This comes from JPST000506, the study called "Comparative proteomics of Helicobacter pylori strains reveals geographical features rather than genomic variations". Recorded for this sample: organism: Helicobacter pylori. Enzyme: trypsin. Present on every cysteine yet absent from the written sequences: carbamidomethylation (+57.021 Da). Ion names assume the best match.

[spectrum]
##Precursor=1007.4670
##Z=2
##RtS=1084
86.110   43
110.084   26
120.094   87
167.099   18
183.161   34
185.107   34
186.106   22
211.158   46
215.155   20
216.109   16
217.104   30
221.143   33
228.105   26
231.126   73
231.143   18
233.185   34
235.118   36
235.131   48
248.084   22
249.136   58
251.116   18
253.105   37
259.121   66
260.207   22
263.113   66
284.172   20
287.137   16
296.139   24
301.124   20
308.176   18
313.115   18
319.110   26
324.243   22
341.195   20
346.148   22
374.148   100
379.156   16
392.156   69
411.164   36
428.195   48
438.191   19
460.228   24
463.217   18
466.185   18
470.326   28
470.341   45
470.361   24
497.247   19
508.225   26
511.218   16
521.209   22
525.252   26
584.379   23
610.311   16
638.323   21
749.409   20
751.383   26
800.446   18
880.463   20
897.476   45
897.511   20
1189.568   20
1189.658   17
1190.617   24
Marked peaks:
m/z 260.207: y2 +LK
m/z 470.341: y4 +PL
m/z 584.379: y5 +N
m/z 800.446: y7 +SE
m/z 897.511: y8 +P
m/z 638.323: y11++ +CAF
m/z 392.156: b3 +EFD
m/z 880.463: y8-NH3
m/z 374.148: b3-H2O
m/z 521.209: b4-H2O
Top candidate: EFDFLSCAFPSENPLLK
Estimated confidence: 0.90
Modifications: only the fixed ones | Chemical formula: C93H136N20O28S | Precursor mass error: -17.8 ppm | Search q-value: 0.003 | Protein match: DNA polymerase I (polA, P56105) | Protein positions: 257-273 | Organism: Helicobacter pylori | Observed mass: 2012.919 Da | Stretches of unproven order: E1-D3, F4-S6, C7-F9, S11-E12, P14-L15, L16-K17